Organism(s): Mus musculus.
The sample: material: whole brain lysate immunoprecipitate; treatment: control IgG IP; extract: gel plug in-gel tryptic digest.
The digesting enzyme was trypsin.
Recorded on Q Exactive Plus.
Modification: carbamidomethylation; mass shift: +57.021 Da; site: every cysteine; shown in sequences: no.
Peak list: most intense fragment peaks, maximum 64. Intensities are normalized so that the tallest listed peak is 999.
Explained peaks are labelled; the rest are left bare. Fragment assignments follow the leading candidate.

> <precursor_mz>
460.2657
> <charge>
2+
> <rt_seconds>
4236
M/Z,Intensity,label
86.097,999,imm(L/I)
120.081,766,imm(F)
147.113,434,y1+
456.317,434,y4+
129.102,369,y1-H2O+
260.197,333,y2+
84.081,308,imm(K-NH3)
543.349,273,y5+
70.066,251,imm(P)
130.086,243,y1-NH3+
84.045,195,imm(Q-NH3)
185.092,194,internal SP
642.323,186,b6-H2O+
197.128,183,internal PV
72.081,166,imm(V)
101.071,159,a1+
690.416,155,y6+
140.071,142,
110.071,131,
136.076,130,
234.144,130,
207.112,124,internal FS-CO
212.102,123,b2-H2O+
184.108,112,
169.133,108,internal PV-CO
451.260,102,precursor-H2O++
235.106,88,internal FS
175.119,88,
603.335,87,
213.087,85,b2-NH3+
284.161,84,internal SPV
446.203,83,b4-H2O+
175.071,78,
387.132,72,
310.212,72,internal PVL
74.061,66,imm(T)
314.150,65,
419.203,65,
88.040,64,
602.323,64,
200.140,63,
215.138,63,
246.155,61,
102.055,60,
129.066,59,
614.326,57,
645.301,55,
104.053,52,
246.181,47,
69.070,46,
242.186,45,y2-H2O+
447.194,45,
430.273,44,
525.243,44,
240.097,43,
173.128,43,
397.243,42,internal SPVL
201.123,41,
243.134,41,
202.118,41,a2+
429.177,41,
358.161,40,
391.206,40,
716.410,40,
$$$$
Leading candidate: QTFSPVLK
Probability correct: 0.99
Lower-ranked matches: none
Mods: none
Calculated mass: 918.5175 Da
Precursor error: -0.7 ppm
Bond coverage: 5 of 7
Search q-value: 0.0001
Organism: Mus musculus
Stretches of unproven order: Q1-T2, P5-V6